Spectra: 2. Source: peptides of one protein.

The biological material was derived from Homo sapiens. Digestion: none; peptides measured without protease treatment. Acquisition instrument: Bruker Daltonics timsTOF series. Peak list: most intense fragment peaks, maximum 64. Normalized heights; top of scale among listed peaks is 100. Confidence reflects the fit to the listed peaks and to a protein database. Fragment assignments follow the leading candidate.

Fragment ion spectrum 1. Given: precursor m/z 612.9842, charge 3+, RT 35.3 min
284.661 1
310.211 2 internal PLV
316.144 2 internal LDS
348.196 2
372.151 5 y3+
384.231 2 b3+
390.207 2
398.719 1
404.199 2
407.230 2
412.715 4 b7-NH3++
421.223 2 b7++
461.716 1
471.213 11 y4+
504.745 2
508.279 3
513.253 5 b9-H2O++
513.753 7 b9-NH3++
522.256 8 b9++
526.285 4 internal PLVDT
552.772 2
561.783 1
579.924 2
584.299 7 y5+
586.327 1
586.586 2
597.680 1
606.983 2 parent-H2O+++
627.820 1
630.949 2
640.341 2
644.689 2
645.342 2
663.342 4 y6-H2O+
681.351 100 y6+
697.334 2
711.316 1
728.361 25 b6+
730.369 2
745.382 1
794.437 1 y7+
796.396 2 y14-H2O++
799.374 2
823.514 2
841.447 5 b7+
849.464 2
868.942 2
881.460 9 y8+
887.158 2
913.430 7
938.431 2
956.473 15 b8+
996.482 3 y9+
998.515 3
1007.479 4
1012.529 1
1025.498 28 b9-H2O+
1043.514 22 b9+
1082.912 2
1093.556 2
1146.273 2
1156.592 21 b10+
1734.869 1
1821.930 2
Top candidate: NLRETNLDSLPLVDTH [secure]

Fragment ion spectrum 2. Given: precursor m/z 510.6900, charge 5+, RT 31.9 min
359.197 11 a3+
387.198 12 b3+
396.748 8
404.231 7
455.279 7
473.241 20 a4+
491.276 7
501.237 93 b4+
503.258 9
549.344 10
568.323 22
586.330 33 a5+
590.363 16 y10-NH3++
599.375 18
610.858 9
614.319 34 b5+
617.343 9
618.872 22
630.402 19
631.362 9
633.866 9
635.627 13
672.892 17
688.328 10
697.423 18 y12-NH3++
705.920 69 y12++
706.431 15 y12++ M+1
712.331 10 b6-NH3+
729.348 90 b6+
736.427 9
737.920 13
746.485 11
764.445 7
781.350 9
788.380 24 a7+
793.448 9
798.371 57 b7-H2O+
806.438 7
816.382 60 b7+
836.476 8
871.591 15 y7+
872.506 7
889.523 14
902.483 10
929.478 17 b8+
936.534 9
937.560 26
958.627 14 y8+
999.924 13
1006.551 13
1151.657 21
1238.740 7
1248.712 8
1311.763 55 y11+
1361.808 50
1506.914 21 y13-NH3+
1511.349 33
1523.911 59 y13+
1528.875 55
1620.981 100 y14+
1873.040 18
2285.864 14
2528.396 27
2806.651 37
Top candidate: RETNLDSLPLVDTHSKRTLLIK [secure]

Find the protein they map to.
Vimentin (VIM, P08670).

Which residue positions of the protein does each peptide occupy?
NLRETNLDSLPLVDTH (422-437), RETNLDSLPLVDTHSKRTLLIK (424-445).

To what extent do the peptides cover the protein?
The covered part amounts to 24 of 466 residues (5%).